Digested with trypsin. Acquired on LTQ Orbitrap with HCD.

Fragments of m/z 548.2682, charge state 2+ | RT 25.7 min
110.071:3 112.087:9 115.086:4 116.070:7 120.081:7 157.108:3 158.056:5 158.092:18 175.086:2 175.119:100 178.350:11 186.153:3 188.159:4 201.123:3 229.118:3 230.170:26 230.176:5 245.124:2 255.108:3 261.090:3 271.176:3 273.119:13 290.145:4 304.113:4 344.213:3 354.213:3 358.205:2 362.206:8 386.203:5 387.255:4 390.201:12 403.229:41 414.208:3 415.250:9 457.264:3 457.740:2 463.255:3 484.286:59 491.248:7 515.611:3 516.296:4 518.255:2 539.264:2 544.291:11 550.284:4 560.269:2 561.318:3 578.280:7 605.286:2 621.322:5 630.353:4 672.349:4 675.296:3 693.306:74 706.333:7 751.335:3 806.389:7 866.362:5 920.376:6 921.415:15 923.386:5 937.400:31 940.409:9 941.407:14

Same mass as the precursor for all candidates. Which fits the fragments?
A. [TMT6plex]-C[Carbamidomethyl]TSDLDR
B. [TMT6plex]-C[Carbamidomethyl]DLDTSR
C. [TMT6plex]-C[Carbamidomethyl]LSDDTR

Result: A, [TMT6plex]-C[Carbamidomethyl]TSDLDR.

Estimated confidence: 0.99
Labelled peaks:
imm(R-NH3)	112.087
y1-H2O+	157.108
y1-NH3+	158.092
y1+	175.119
internal DL-CO	201.123
internal DL	229.118
whole tag	230.170
y2-NH3+	273.119
y2+	290.145
internal TSD	304.113
a1+	362.206
y3-NH3+	386.203
b1+	390.201
y3+	403.229
a2+	463.255
b2+	491.248
y4+	518.255
precursor-H2O++	539.264
a3+	550.284
b3-H2O+	560.269
b3+	578.280
y5+	605.286
b4-H2O+	675.296
b4+	693.306
y6+	706.333
b5+	806.389
b6+	921.415